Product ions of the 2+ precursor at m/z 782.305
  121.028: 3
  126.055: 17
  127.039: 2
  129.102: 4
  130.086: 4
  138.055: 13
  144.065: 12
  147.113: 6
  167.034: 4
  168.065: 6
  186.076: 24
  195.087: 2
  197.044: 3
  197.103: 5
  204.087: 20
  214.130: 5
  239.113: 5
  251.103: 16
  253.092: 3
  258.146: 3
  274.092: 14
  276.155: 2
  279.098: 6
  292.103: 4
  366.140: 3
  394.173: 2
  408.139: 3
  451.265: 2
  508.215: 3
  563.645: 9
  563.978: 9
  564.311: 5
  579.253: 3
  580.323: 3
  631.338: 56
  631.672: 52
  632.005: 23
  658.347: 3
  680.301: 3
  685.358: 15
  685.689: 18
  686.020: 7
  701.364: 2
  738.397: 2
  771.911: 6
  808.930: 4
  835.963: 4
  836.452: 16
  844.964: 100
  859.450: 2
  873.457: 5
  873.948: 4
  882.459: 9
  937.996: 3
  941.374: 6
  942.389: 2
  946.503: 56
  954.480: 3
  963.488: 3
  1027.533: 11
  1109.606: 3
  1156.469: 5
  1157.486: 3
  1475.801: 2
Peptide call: DYESQC[Carbamidomethyl]TTANSC[Carbamidomethyl]K, strong, 90%
Calculated monoisotopic mass: 1562.5977 Da
Matched intensity: 9%
Cleavages seen: 8 of 12
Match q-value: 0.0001
Protein match: Proteoglycan 4b (prg4b, A0A8C4IS11)
Position in protein: 54-66
Species: Dicentrarchus labrax
Observed mass: 1562.595 Da
Residues whose order the peaks leave open: D1-Y2, S4-Q5, C6-T7, S11-C12
Peak annotations:
a2+: 251.103
y1+: 147.113
y8+: 941.374
b2+: 279.098
y10+: 1156.469
y1-H2O+: 129.102
y1-NH3+: 130.086
y6+: 680.301
y4+: 508.215
b3+: 408.139
y5+: 579.253
y3+: 394.173

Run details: Organism(s): Dicentrarchus labrax. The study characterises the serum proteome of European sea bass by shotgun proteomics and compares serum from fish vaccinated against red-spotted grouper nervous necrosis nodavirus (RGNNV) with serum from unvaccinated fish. Experimental condition: material: blood serum. Digestion of the proteins employed trypsin. The data come from Orbitrap Exploris 480.